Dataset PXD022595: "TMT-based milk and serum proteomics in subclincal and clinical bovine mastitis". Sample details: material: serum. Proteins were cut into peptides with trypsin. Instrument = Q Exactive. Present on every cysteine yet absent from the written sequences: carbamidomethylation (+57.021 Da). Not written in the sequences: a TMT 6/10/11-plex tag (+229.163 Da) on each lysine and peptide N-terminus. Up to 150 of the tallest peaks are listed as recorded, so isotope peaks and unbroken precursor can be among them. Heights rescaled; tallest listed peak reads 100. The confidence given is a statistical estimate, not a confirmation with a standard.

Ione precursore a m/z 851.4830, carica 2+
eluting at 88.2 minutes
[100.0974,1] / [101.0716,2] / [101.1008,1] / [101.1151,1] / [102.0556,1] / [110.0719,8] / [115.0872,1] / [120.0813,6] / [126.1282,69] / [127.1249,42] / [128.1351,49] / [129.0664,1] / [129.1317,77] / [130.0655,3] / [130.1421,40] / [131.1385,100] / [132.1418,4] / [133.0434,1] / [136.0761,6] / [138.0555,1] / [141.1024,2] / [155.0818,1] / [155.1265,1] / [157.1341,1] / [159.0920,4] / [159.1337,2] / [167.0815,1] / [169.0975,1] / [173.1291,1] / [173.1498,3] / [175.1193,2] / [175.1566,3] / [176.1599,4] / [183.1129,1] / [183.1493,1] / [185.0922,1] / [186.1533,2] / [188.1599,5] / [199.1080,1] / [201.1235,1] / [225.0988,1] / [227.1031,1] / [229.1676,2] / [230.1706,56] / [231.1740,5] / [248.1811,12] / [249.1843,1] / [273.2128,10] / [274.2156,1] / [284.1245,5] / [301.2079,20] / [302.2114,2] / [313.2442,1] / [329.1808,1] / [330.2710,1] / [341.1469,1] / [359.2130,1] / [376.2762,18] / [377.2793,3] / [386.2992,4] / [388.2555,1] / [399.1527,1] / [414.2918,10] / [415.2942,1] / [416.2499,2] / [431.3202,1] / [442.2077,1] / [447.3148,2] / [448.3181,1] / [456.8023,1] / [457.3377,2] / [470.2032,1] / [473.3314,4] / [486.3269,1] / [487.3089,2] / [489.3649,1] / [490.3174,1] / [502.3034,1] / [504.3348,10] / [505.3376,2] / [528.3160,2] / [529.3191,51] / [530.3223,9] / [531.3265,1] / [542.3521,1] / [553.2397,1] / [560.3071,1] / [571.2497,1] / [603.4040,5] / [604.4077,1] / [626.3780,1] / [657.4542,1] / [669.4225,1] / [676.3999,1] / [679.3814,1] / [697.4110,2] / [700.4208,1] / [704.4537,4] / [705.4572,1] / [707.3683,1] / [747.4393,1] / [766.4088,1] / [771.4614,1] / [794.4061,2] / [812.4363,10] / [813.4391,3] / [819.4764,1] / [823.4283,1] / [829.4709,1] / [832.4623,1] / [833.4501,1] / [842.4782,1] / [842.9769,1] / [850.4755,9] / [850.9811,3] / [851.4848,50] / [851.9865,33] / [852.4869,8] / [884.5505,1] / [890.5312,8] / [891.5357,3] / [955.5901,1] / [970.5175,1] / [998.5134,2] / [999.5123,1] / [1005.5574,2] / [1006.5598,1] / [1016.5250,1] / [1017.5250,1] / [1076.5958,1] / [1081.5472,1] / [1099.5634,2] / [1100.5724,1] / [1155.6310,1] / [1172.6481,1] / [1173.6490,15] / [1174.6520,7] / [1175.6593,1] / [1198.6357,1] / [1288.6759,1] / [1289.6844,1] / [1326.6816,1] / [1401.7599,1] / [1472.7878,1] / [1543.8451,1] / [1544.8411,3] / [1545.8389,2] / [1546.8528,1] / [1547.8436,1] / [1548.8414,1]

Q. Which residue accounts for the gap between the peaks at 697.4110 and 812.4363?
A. The residue matching the gap of 115.0253 is aspartate (D), residue mass 115.0269.

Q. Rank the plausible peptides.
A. {"ALDPADWTVQK": 0.99}

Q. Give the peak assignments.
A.
- 131.1385: reporter
- 129.1317: reporter
- 126.1282: reporter
- 230.1706: intact tag
- 529.3191: b3
- 851.4848: precursor(2+)
- 128.1351: reporter
- 127.1249: reporter
- 130.1421: reporter
- 851.9865: precursor(2+) 13C
- 301.2079: b1
- 376.2762: y1
- 1173.6490: y8
- 812.4363: b6
- 414.2918: b2
- 504.3348: y2
- 273.2128: a1
- 530.3223: b3 13C
- 852.4869: precursor(2+) 13C2
- 890.5312: y5
- 1174.6520: y8 13C
- 284.1245: DPA internal
- 603.4040: y3
- 231.1740: intact tag 13C
- 159.0920: imm. W
- 704.4537: y4
- 386.2992: a2
- 132.1418: reporter 13C
- 813.4391: b6 13C
- 377.2793: y1 13C
- 891.5357: y5 13C
- 1005.5574: y6
- 302.2114: b1 13C
- 505.3376: y2 13C
- 487.3089: y2-NH3
- 101.0716: imm. Q
- 1099.5634: b8
- 697.4110: b5
- 998.5134: b7
- 141.1024: PA-CO internal
- 1288.6759: y9
- 169.0975: PA internal
- 415.2942: b2 13C
- 842.9769: precursor-H2O(2+) 13C
- 1175.6593: y8 13C2
- 842.4782: precursor-H2O(2+)
- 173.1291: TV-CO internal
- 1198.6357: b9
- 705.4572: y4 13C
- 1401.7599: y10
- 1100.5724: b8 13C
- 1289.6844: y9 13C
- 604.4077: y3 13C
- 201.1235: TV internal
- 470.2032: PADW internal
- 399.1527: DPAD internal
- 486.3269: y2-H2O
- 626.3780: b4
- 571.2497: PADWT internal
- 183.1129: TV-H2O internal
- 1155.6310: y8-H2O
- 1081.5472: b8-H2O
- 1326.6816: b10
- 1006.5598: y6 13C
- 531.3265: b3 13C2
- 970.5175: a7
- 274.2156: a1 13C
- 1076.5958: y7
- 999.5123: b7 13C
- 329.1808: TVQ internal